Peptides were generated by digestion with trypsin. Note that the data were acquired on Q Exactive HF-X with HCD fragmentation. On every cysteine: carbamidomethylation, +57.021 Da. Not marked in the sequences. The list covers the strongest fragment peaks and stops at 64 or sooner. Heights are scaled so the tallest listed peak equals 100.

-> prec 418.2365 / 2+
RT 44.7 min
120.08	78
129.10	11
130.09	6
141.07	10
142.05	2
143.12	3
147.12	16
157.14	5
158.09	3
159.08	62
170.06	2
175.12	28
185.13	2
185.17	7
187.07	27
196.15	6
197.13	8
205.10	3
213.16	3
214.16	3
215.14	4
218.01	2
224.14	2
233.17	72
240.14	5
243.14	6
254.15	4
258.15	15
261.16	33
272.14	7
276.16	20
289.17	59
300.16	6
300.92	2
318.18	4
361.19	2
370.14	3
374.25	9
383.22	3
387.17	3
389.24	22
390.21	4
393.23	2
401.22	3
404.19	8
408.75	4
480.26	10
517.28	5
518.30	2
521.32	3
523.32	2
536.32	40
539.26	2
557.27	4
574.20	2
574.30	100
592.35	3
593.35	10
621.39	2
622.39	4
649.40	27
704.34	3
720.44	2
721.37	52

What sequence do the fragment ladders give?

For the precursor at m/z 418.2365 in charge state 2+, the neutral mass is 834.458 Da.

y ladder (C-terminus first), start = water + proton (19.018):
y1 147.12: +128.10 = K
y2 276.16: +129.04 = E
y3 389.24: +113.08 = L/I
y4 536.32: +147.08 = F
y5 649.40: +113.08 = L/I
y6 720.44: +71.04 = A
MH+ minus the last y ion: 115.03 = D

Stepping through the b ions from the N-terminus, beginning from a proton (1.007):
b 187.07: +186.06 = a gap (could be W, or A + D, or E + G, in either order)
b 300.16: +113.09 = L/I

It matches DALFLEK, which is 834.449 Da by calculation. Caveat: nothing in these steps tells L from I.

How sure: good, 95%
Matched peaks: 120.08 is immonium F, 129.10 is y_1-H2O, 130.09 is y_1-NH3, 147.12 is y_1, 159.08 is a_2, 187.07 is b_2, 258.15 is y_2-H2O, 276.16 is y_2, 300.16 is b_3, 374.25 is int LFL, 389.24 is y_3, 390.21 is int FLE, 518.30 is y_4-H2O, 536.32 is y_4, 649.40 is y_5, 720.44 is y_6
Likely interfering peptide: IFGLDNR, 2+, precursor 417.73. Ions: 175.12 is y_1, 261.16 is b_2, 289.17 is y_2, 318.18 is b_3, 404.19 is y_3, 517.28 is y_4, 574.30 is y_5, 721.37 is y_6